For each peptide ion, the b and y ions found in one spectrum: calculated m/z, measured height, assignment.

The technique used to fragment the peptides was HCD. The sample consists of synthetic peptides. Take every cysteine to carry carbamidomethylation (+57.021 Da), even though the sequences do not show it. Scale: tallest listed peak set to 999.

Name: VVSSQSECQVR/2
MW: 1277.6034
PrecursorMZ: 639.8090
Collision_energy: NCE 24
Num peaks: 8
175.119 294 y1
199.144 633 b2
540.741 463 y9(2+)
562.277 235 y4
778.351 387 y6
906.410 258 y7
993.442 238 y8
1080.474 999 y9

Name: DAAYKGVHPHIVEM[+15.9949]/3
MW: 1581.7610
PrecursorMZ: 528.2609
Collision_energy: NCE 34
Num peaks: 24
166.053 783 y1
187.071 392 b2
258.108 342 b3
275.137 8 b5(2+)
295.096 146 y2
394.164 37 y3
421.172 70 b4
421.711 77 b8(2+)
470.238 13 b9(2+)
538.767 999 b10(2+)
581.805 323 y10(2+)
595.309 592 b11(2+)
606.288 45 b6
644.307 15 y5
644.844 343 b12(2+)
663.337 18 y11(2+)
698.856 60 y12(2+)
705.357 99 b7
709.365 292 b13(2+)
842.416 328 b8
878.419 10 y7
939.468 23 b9
1034.509 13 y9
1076.527 21 b10

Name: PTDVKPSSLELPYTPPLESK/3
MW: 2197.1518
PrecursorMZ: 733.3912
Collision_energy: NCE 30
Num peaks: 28
147.113 54 y1
199.108 88 b2
234.145 66 y2
314.135 70 b3
335.692 47 y6(2+)
363.187 37 y3
386.216 27 y7(2+)
413.203 122 b4
463.253 79 b9(2+)
516.274 622 y9(2+)
527.774 503 b10(2+)
541.298 107 b5
572.816 61 y10(2+)
573.324 137 y5
584.316 257 b11(2+)
632.843 65 b12(2+)
638.351 27 b6
670.377 921 y6
725.383 27 b7
771.425 419 y7
893.485 26 y16(2+)
925.499 92 b9
934.488 203 y8
1026.530 26 b19(2+)
1031.541 999 y9
1054.542 377 b10
1144.625 47 y10
1167.626 367 b11

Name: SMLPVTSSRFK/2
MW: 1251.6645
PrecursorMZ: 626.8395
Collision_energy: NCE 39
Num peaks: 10
147.113 294 y1
219.080 476 b2
332.164 50 b3
461.261 128 y8(2+)
537.314 38 y4
624.346 138 y5
725.394 712 y6
824.462 321 y7
921.515 999 y8
1034.599 71 y9

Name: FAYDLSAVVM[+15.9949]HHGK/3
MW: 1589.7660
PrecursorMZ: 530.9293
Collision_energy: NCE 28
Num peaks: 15
147.113 117 y1
204.134 53 y2
219.113 353 b2
341.193 37 y3
447.734 25 y8(2+)
478.252 22 y4
491.250 125 y9(2+)
547.792 205 y10(2+)
605.306 325 y11(2+)
686.838 999 y12(2+)
722.356 361 y13(2+)
724.356 95 y6
823.424 55 y7
894.461 54 y8
981.493 49 y9

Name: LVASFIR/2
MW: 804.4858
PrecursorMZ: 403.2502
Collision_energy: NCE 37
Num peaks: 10
175.119 975 y1
213.160 169 b2
284.197 12 b3
288.203 140 y2
435.271 76 y3
518.297 705 b5
522.303 250 y4
593.341 999 y5
631.381 177 b6
692.409 193 y6

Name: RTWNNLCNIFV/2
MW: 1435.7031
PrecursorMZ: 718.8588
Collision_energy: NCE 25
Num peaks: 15
265.155 787 y2
336.664 42 b5(2+)
393.206 153 b6(2+)
444.235 43 b3
530.243 258 b8(2+)
558.278 46 b4
586.785 767 b9(2+)
652.312 66 y5
660.319 43 b10(2+)
672.321 124 b5
785.405 276 b6
945.436 221 b7
1059.479 671 b8
1172.563 999 b9
1319.631 53 b10

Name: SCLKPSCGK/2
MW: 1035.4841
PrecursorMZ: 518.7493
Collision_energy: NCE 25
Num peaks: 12
147.113 320 y1
204.134 98 y2
248.070 542 b2
361.154 263 b3
364.165 48 y3
395.218 50 y7(2+)
475.233 196 y8(2+)
489.249 40 b4
548.250 999 y5
676.345 380 y6
789.429 462 y7
833.364 50 b7

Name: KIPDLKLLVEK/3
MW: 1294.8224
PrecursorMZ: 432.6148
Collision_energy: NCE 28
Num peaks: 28
147.113 149 y1
242.186 222 b2
244.658 3 y4(2+)
276.155 128 y2
301.200 14 y5(2+)
339.239 2 b3
348.226 4 b6(2+)
365.247 86 y6(2+)
375.224 143 y3
404.768 14 b7(2+)
421.789 599 y7(2+)
454.266 308 b4
461.310 11 b8(2+)
479.303 54 y8(2+)
488.308 206 y4
510.844 4 b9(2+)
527.829 999 y9(2+)
567.350 69 b5
575.366 11 b10(2+)
584.371 122 y10(2+)
601.392 476 y5
695.445 23 b6
729.487 110 y6
808.529 6 b7
842.571 66 y7
921.613 2 b8
957.598 47 y8
1054.651 12 y9

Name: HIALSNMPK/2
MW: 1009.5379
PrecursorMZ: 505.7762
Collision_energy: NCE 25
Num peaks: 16
147.113 38 y1
244.166 293 y2
245.128 7 y4(2+)
251.150 680 b2
322.187 48 b3
375.206 30 y3
384.197 9 b7(2+)
435.271 32 b4
489.249 20 y4
522.303 11 b5
576.281 58 y5
636.346 65 b6
689.365 80 y6
760.402 999 y7
767.387 178 b7
873.486 219 y8